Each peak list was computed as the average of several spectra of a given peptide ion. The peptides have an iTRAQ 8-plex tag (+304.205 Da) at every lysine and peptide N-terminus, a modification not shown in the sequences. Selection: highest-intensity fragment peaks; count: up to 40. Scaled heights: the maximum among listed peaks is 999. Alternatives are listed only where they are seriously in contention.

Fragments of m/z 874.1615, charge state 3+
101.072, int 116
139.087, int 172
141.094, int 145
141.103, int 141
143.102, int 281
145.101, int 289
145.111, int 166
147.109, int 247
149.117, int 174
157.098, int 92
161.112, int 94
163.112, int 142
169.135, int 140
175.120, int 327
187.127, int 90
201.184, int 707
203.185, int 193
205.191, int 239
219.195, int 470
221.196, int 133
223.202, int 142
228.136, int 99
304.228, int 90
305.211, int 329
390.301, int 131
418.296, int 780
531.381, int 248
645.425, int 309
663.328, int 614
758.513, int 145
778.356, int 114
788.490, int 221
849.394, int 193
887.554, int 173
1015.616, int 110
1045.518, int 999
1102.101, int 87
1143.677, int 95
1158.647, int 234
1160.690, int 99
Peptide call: LLNLEQAGKPVADAASMQR
Est. probability: 99%
Modified residues: only the fixed ones | Formula: C99[13C]14H194N32[15N]2O34S | Share of listed intensity explained: 53% | Backbone bonds with an ion: 12 of 18 | Order taken from the database: A7-G8, P10-V11, A14-Q18
Labelled peaks: 101.072 [immonium Q], 175.120 [y1], 228.136 [internal LN], 305.211 [whole tag], 390.301 [a1], 418.296 [b1], 531.381 [b2], 645.425 [b3], 663.328 [y6], 758.513 [b4], 778.356 [y7], 788.490 [b9^2], 849.394 [y8], 887.554 [b5], 1015.616 [b6], 1045.518 [y10], 1102.101 [y18^2], 1143.677 [b8]

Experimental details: The sample comes from Escherichia coli. The technique used to fragment the peptides was HCD.